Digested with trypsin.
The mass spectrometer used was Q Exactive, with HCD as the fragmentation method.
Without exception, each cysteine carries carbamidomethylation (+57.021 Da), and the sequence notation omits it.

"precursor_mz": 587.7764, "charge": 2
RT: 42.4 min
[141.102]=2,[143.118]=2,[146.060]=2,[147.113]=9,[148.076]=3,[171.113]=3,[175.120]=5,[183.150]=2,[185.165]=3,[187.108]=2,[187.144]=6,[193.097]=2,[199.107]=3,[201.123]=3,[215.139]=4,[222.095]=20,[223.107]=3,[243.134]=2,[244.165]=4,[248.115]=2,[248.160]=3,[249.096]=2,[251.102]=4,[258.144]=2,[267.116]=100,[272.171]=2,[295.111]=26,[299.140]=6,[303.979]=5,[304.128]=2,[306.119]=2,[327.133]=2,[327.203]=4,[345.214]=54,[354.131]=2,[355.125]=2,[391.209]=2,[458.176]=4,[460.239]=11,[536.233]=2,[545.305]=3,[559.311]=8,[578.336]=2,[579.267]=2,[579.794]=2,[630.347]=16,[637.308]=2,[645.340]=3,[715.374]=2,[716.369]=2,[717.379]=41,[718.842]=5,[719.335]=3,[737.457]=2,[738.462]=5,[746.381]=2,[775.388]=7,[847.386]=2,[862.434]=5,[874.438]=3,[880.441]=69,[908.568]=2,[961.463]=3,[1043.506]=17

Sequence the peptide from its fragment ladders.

The precursor at m/z 587.7764, charge 2+, has a neutral mass of 1173.538 Da.

From the C-terminus, the y series, with water plus one proton (19.018) as its origin:
y1 147.113: +128.095 = K
y2 248.160: +101.047 = T
y3 345.214: +97.054 = P
y4 460.239: +115.025 = D
y5 559.311: +99.072 = V
y6 630.347: +71.036 = A
y7 717.379: +87.032 = S
y8 880.441: +163.062 = Y
y9 1043.506: +163.065 = Y
Beyond the last y ion, up to the whole peptide (MH+): 131.04 = M

b ladder as read from the N-terminus, with a proton (1.007) as the base:
b2 295.111: +294.104 = possibly F + M(+15.99), or M + Y
b3 458.176: +163.065 = Y

MYYSAVDPTK matches; calculated mass 1173.538 Da.

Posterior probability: 99%
Annotation:
y1	147.113
y2	248.160
y3	345.214
y4	460.239
y5	559.311
y6	630.347
y7	717.379
y8	880.441
y9	1043.506
b2	295.111
b3	458.176
y3-H2O	327.203
y8-H2O	862.434
a2	267.116
prec-NH3++	579.267
AV-CO internal	143.118
AV internal	171.113
PT internal	199.107
YS-CO internal	223.107
YS internal	251.102
SAV internal	258.144
YY-CO internal	299.140
YY internal	327.133